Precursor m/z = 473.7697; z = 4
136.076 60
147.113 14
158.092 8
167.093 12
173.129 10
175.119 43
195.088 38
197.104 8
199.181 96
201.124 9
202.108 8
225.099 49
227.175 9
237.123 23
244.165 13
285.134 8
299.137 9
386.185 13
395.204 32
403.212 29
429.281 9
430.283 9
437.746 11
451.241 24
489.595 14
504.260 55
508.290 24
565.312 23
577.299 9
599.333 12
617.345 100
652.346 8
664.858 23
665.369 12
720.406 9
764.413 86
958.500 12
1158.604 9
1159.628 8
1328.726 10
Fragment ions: 175.119 [y1], 403.212 [y3], 202.108 [y3^2], 504.260 [y4], 617.345 [y5], 764.413 [y6], 451.241 [y7^2], 958.500 [y8], 1158.604 [y10], 1328.726 [y12], 664.858 [y12^2], 227.175 [b2], 158.092 [y1-17], 386.185 [y3-17], 599.333 [y5-18], 199.181 [a2], 167.093 [int(HG-28)], 173.129 [int(IS-28)], 195.088 [int(HG)], 197.104 [int(SH-28)], 201.124 [int(IS)], 225.099 [int(SH)], 285.134 [int(HF)], 395.204 [int(ISHG)]
Putative peptide: LLISHGLSLGHFLTPMR [99%]
Modifications: none | Elemental formula: C87H142N24O21S | Calculated mass: 1891.0502 Da | Error: -0.3 ppm | Matched intensity: 73% | Cleavages seen: 10 of 16 | Source protein: Transient receptor potential cation channel subfamily M member 4 (TRPM4, Q8TD43) | Location: 443-459 | Species: Homo sapiens | Precursor neutral mass: 1891.050 Da | Order taken from the database: I3-H5, G6-L7, S8-L9, P15-M16

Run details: Species: Homo sapiens. Sample conditions: material: colon mucosa biopsy (sigmoid); clinical group: healthy control; method: nanoLC C18, Q Exactive Plus, positive DDA, label-free. The digesting enzyme was trypsin. Spectra were acquired by HCD fragmentation.